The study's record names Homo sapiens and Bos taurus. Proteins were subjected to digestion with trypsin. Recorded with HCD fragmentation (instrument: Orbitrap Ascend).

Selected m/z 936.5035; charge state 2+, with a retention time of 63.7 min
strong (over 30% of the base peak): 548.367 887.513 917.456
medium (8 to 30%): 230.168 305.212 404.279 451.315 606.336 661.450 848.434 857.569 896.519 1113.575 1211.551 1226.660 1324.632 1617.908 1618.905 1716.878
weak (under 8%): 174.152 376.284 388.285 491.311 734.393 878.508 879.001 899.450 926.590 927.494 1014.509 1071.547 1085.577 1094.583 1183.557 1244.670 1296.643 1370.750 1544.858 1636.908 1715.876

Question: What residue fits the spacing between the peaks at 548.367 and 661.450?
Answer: The gap comes to 113.083. The residue that fits is leucine or isoleucine (L/I), residue mass 113.084.

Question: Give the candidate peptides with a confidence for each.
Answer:
1) [TMTpro]-VSDQNS[Phospho]PVLPK[TMTpro] | confident

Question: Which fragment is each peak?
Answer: 305.21 [intact tag]; 376.28 [a1]; 404.28 [b1]; 451.32 [y1]; 491.31 [b2]; 548.37 [y2]; 606.34 [b3]; 661.45 [y3]; 734.39 [b4]; 848.43 [b5]; 857.57 [y5]; 887.51 [precursor-H3PO4²⁺]; 917.46 [b6-H3PO4]; 926.59 [y6-H3PO4]; 927.49 [precursor-H2O²⁺]; 1014.51 [b7-H3PO4]; 1113.58 [b8-H3PO4]; 1183.56 [a8]; 1211.55 [b8]; 1226.66 [b9-H3PO4]; 1296.64 [a9]; 1324.63 [b9]; 1370.75 [y10-H3PO4]

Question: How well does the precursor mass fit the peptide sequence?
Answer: Computed m/z 936.5098, giving -6.7 ppm error.

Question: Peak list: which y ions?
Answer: y1, y2, y3 and y5.

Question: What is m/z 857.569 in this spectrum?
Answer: At m/z 857.569 the ion is y5, which denotes the last 5 residues (PVLPK), charge 1+.